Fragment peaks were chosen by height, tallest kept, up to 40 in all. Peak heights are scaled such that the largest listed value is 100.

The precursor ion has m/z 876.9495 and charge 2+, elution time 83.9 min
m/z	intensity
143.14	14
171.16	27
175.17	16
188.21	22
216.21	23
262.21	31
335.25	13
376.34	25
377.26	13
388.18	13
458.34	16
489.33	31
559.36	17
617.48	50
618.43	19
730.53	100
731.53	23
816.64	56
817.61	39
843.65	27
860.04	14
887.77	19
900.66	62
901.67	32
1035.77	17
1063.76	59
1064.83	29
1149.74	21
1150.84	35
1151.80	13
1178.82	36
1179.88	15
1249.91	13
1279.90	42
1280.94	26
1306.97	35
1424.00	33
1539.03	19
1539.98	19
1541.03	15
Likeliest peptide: GLNYGVDFAPGTTLTAR
Chance of being right: 0.90
Calculated monoisotopic mass: 1751.8842 Da
Precursor error: +0.1 ppm
Intensity explained: 14%
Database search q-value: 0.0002
Organism: Deinococcus radiodurans
Stretches of unproven order: G1-L2, N3-V6, D7-F8, P10-A16
Identified fragments: y8 816.64, b2 171.16, y11 1149.74, y9 887.77, y1 175.17, a2 143.14

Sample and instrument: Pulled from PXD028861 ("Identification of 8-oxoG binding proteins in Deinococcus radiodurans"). The biological material was derived from Deinococcus radiodurans R1 = ATCC 13939 = DSM 20539. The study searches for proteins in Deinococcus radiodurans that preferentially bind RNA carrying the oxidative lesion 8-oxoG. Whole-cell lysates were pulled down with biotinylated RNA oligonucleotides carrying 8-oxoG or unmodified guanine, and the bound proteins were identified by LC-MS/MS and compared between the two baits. Lysates were pulled down with biotinylated 8-oxoG or unmodified 24-mer RNA on streptavidin beads and eluted with high salt. The eluate was run briefly into SDS-PAGE and digested with trypsin in-gel. LC-MS/MS on Orbitrap, with Sequest HT spectral counting. The protease here was trypsin. Tandem mass spectra were obtained by HCD. MS2 resolution: low (0.5 m/z tolerance).